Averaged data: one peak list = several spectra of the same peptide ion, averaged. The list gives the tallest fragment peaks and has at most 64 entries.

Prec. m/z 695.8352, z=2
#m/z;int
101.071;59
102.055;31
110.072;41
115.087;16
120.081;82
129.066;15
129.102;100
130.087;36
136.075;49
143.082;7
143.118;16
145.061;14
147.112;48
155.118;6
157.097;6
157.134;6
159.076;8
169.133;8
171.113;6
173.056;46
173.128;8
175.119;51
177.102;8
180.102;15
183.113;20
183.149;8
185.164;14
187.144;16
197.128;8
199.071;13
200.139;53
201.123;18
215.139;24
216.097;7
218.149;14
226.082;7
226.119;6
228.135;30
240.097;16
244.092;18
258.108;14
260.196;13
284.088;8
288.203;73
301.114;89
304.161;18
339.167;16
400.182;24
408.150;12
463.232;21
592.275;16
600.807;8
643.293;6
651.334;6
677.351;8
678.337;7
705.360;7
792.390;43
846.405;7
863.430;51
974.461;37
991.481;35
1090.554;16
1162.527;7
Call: [Carbamyl]-EQVQASLENMAK
Match probability: 99%
Mods: carbamylation on the N-terminus
Formula: C56H95N17O22S
Calculated monoisotopic mass: 1389.6558 Da
Bond coverage: 10 of 11
Source protein: Malate synthase G (glcB, P37330)
Residues: 654-665
Protein's organism: Escherichia coli
Residues whose order the peaks leave open: N9-M10
Peak annotations: 129.10 -> y1-H2O, 301.11 -> b2, 101.07 -> imm(Q), 200.14 -> y2-H2O, 863.43 -> y8, 147.11 -> y1, 173.06 -> b1, 792.39 -> y7, 974.46 -> y9-NH3, 130.09 -> y1-NH3, 991.48 -> y9, 102.06 -> imm(E), 400.18 -> b3, 463.23 -> y4, 201.12 -> y2-NH3, 1090.55 -> y10, 592.28 -> y5, 145.06 -> a1, 218.15 -> y2, 284.09 -> b2-NH3, 600.81 -> y11-H2O²⁺, 705.36 -> y6, 846.41 -> y8-NH3

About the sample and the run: Origin (species): Escherichia coli. Precursors were fragmented using HCD.